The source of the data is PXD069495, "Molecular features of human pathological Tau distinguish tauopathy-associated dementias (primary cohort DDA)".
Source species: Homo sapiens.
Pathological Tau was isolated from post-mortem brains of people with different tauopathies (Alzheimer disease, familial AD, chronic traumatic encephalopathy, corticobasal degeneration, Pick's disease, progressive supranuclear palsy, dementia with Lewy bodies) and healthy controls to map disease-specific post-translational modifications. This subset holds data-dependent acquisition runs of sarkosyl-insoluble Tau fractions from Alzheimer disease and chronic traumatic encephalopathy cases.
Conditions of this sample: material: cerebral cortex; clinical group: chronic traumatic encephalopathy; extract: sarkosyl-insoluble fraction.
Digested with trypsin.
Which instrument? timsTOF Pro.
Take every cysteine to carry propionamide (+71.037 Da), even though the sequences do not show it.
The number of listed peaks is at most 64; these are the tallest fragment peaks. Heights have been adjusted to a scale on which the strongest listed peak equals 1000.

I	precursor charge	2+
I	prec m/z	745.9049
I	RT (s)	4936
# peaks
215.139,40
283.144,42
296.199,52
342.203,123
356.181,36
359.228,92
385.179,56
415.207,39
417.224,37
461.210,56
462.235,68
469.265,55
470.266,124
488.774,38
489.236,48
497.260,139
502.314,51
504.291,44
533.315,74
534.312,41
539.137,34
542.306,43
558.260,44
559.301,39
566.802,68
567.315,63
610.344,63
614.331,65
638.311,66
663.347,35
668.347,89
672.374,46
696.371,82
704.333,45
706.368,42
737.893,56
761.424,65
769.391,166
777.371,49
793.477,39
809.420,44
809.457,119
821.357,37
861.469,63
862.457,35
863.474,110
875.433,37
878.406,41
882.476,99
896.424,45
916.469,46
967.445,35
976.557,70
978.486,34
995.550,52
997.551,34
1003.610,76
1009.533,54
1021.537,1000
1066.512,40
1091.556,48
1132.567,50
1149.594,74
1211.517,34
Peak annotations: 533.32 [y4], 696.37 [y5 +Y], 809.46 [y6 +L], 1021.54 [y8 +PD], 1149.59 [y9 +Q], 342.20 [b3 +LDL], 470.27 [b4 +Q], 567.32 [b5 +P], 1132.57 [y9-NH3], 489.24 [int. PDLY]
Match: LDLQPDLYCLVK, probability 0.99
Modifications: only the fixed ones; Molecular formula: C68H111N15O20S; Calculated mass: 1489.7851 Da; Precursor error: +6.8 ppm; Matched intensity: 37%; Source protein: Sacsin (SACS, Q9NZJ4); Neutral mass: 1489.795 Da; Order not fixed by the main ion series: L1-L3, C9-K12